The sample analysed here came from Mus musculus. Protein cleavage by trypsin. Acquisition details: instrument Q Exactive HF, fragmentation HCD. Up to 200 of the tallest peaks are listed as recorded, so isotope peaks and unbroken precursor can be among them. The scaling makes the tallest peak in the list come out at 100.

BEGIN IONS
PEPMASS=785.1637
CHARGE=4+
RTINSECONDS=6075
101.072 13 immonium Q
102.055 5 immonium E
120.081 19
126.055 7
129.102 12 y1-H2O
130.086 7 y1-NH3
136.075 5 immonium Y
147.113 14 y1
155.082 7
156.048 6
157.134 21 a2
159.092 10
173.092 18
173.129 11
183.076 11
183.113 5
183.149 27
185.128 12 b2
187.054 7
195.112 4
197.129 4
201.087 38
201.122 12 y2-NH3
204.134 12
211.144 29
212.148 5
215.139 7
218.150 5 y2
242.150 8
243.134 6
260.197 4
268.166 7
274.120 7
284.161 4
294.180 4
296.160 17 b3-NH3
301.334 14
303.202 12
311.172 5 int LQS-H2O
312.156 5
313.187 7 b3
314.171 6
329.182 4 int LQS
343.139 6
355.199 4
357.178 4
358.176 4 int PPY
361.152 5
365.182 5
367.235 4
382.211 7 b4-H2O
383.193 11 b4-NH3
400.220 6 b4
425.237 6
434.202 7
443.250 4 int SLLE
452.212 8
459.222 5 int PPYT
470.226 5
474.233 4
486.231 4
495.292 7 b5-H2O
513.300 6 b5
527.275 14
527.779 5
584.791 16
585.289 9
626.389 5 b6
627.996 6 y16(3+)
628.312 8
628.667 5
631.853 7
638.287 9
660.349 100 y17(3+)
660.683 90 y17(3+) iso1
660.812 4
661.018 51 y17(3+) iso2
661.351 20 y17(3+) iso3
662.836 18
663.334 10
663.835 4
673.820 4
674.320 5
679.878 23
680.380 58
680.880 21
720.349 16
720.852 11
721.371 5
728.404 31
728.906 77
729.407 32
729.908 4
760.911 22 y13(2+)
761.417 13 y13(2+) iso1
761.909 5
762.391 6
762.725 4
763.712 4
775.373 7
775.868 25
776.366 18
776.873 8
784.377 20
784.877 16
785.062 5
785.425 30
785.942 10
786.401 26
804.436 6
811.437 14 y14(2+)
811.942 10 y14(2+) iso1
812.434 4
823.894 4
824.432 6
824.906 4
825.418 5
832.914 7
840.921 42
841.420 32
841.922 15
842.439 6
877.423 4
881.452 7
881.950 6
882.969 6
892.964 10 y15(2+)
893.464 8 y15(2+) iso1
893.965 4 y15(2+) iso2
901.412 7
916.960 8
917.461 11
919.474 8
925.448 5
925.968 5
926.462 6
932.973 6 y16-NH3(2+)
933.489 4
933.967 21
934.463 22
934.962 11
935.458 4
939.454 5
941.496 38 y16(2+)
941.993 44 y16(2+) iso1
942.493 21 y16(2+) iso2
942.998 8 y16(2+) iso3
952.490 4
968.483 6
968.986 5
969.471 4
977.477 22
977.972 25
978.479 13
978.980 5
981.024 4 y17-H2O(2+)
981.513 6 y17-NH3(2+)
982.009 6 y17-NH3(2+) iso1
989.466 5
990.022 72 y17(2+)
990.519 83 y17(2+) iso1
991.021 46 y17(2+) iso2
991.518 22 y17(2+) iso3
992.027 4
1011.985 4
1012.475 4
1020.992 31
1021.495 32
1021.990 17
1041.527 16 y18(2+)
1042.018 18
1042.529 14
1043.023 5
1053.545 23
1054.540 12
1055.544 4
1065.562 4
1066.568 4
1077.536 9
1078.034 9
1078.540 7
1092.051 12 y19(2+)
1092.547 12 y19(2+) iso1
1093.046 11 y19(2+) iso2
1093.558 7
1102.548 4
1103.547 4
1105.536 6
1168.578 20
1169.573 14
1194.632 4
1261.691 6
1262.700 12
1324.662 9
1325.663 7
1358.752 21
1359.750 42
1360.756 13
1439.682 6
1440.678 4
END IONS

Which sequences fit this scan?
1. ALQSLLESLTCPPYTPTQHLEREQALAK (confidence 0.99)
Probably mixed in: EALSSWLQDGVDGFQFRDVGK (3+), giving b2 201.087, y2 204.134, y3 303.202, b3 314.171, y9 1053.545, y10 1168.578, y12 1324.662